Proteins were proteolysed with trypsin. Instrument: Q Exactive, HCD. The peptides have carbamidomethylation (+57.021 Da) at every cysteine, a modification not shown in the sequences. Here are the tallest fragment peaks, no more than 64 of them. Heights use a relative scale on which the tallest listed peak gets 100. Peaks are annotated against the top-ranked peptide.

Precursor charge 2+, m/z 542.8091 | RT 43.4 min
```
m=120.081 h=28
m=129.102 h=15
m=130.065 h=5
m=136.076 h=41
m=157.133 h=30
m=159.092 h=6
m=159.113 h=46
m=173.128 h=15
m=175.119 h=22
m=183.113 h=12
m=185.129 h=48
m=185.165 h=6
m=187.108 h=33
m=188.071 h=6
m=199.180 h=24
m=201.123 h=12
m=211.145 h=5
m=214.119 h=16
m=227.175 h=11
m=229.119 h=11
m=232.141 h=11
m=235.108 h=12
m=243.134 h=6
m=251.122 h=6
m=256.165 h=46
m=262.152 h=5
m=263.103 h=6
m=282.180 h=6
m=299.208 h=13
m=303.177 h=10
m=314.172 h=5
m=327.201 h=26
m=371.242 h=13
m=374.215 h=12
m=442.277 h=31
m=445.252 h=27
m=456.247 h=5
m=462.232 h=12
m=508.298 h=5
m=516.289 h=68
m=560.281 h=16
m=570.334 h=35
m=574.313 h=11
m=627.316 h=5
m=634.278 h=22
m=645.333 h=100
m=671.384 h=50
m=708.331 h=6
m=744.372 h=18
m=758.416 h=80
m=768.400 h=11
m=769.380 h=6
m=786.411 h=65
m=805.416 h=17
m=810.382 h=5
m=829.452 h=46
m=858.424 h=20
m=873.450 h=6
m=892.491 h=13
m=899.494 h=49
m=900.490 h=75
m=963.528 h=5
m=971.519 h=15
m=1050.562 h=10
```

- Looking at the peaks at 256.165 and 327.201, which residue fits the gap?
  The spacing comes out at 71.036. That corresponds to alanine (A), residue mass 71.037.

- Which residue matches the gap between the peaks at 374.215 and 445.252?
  With a residue mass of 71.037, alanine (A) matches the gap of 71.037.

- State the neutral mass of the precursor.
  1083.604 Da, which is the difference m/z − 1.00728 multiplied by 2.

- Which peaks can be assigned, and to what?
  [(175.119, "y1"), (232.141, "y2"), (303.177, "y3"), (374.215, "y4"), (445.252, "y5"), (516.289, "y6"), (645.333, "y7"), (758.416, "y8"), (829.452, "y9"), (900.490, "y10"), (971.519, "y11"), (185.129, "b2"), (256.165, "b3"), (327.201, "b4"), (627.316, "y7-H2O"), (892.491, "b11-H2O"), (157.133, "a2"), (299.208, "a4"), (214.119, "internal AAA"), (243.134, "internal LE"), (314.172, "internal ALE")]

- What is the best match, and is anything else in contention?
    LAAALEAAAAGR	very high

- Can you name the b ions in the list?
  b2, b3 and b4.

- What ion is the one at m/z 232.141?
  m/z 232.141 is due to y2, that is, the last 2 residues (GR), charge 1+.

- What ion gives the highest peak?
  m/z 645.333 is assigned as y7, that is, the last 7 residues (EAAAAGR), charge 1+.